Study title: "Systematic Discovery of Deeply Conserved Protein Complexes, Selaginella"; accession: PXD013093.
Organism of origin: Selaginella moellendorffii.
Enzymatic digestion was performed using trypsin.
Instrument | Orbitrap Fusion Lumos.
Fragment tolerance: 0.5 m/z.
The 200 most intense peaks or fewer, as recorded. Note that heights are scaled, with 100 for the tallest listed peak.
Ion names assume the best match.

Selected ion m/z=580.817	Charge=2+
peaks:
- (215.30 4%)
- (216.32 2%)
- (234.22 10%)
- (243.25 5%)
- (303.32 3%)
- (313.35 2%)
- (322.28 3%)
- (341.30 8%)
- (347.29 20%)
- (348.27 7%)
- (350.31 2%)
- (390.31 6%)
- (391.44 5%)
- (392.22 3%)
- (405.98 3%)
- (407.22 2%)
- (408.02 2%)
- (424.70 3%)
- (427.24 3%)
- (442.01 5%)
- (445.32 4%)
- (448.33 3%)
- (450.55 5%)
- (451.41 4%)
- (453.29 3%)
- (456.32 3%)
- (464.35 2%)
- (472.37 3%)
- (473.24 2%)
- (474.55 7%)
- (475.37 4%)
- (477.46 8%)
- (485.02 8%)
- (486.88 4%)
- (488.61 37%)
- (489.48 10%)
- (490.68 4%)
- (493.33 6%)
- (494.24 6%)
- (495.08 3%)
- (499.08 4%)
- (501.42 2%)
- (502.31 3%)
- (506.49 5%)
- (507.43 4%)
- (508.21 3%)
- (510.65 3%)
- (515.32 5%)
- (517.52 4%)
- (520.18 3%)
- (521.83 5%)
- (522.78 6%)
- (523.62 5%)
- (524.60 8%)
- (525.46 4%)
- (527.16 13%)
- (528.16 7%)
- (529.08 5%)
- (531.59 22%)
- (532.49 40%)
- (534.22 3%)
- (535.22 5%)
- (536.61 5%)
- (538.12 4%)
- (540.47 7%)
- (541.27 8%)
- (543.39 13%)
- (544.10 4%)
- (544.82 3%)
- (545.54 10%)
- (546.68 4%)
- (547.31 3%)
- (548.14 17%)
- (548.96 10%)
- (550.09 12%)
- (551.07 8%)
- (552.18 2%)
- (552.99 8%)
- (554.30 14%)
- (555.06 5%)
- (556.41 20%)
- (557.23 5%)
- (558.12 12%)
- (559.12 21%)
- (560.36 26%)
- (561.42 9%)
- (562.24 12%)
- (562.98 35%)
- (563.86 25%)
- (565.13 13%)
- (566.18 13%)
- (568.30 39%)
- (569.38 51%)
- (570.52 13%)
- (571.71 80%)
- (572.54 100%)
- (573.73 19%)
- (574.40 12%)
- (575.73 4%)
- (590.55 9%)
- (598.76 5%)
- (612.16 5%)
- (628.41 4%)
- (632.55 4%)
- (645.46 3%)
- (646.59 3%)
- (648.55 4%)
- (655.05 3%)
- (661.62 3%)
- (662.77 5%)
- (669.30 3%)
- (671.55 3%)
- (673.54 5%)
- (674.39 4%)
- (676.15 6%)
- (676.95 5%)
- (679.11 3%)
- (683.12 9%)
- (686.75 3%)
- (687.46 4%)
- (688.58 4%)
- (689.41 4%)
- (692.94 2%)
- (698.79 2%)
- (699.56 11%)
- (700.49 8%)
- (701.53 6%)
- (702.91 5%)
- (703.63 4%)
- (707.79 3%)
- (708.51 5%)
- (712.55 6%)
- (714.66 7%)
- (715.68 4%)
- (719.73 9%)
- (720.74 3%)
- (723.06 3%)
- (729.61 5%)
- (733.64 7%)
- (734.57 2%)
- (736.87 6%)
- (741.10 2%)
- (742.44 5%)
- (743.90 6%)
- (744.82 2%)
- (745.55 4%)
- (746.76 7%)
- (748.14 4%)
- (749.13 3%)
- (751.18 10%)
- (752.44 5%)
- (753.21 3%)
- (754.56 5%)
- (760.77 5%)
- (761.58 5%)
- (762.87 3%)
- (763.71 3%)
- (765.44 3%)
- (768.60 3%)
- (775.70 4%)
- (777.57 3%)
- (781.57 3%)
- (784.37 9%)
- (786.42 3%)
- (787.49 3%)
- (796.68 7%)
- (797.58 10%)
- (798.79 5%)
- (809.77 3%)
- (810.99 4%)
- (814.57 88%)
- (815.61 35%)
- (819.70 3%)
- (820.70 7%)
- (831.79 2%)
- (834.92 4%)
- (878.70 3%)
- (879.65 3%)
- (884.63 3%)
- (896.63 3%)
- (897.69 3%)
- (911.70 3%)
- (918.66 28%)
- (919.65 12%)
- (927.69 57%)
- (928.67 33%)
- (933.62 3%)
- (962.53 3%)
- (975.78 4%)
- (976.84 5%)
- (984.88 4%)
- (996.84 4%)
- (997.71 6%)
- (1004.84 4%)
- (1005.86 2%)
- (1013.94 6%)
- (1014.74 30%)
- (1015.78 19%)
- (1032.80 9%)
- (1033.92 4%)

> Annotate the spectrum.
234.22,y2 +SK
347.29,y3 +L
590.55,y5 +QD
719.73,y6 +E
699.56,b6
814.57,b7 +D
927.69,b8 +L
1014.74,b9 +S
797.58,b7-NH3
720.74,y6 isotope
815.61,b7 isotope
928.67,b8 isotope
1015.78,b9 isotope

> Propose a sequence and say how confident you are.
RALTEQDLSK [99%]

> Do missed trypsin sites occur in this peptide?
1; cleavage was missed after R1.

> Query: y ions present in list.
y2, y3, y5 and y6.

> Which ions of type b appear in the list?
b6, b7, b8 and b9.

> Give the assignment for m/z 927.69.
At m/z 927.69: b8, corresponding to the first 8 residues (RALTEQDL), charge 1+.